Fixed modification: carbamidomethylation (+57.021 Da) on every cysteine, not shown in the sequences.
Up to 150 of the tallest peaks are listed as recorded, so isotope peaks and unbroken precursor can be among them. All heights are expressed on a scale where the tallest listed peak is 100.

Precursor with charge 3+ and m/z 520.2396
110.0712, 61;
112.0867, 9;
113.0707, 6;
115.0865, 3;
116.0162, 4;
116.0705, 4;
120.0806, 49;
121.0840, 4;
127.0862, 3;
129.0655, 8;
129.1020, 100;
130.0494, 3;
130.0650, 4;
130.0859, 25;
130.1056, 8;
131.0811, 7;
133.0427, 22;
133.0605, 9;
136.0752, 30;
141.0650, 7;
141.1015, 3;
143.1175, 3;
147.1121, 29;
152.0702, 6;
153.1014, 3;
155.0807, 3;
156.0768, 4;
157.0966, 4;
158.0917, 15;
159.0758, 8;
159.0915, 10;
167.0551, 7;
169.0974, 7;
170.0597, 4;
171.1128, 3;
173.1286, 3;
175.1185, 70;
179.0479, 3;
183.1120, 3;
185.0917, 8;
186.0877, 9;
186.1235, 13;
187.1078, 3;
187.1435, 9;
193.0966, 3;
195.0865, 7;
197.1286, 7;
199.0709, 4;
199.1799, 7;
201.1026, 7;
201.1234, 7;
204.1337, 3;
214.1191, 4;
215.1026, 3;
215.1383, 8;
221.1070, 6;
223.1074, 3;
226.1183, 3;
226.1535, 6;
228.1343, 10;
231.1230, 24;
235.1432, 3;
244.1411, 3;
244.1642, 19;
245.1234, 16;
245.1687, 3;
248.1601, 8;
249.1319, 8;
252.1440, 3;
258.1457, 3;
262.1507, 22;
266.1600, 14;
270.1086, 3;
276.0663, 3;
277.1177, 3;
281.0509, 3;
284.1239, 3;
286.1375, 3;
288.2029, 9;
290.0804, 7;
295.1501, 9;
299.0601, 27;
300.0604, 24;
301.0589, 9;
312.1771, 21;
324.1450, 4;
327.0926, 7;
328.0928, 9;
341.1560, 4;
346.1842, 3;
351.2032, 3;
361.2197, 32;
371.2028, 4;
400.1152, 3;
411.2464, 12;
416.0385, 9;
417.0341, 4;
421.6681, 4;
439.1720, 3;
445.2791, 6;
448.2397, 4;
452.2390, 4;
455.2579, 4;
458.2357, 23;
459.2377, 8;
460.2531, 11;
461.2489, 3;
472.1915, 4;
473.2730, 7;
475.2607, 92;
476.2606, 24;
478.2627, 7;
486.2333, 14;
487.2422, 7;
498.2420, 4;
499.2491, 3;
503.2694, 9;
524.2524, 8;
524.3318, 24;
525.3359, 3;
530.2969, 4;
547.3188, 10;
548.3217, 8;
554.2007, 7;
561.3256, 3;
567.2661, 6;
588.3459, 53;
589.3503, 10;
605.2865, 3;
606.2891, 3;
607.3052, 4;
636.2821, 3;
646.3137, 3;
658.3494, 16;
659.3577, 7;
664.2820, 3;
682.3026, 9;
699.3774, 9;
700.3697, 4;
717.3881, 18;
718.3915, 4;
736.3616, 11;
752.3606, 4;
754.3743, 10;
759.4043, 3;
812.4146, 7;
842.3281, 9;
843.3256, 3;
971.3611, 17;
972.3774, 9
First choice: KHWDDCELNVSR
Confidence: 0.99
Other candidates: none in contention
Modified residues: only the fixed ones
Molecular formula: C65H99N21O22S
Theoretical neutral mass: 1557.6994 Da
Precursor error: -1.6 ppm
Intensity explained: 38%
Backbone bonds with an ion: 10 of 11
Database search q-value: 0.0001
Measured neutral mass: 1557.697 Da
Stretches of unproven order: K1-H2
Fragment assignments:
imm. H	110.0712
imm. R-NH3	112.0867
imm. C(cam)	133.0427
y_1-NH3	158.0917
imm. W	159.0915
y_1	175.1185
y_2-H2O	244.1411
y_2-NH3	245.1234
b_2-NH3	249.1319
y_2	262.1507
b_2	266.1600
y_3	361.2197
b_6 2+	421.6681
internal-HWD	439.1720
b_3	452.2390
y_4-NH3	458.2357
y_4-NH3 13C	459.2377
y_4	475.2607
y_4 13C	476.2606
internal-HWDD	554.2007
b_4	567.2661
y_5	588.3459
y_5 13C	589.3503
b_5-H2O	664.2820
b_5	682.3026
y_6-H2O	699.3774
y_6-NH3	700.3697
y_6	717.3881
y_6 13C	718.3915
b_6	842.3281
b_6 13C	843.3256
b_7	971.3611

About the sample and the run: enzyme=trypsin.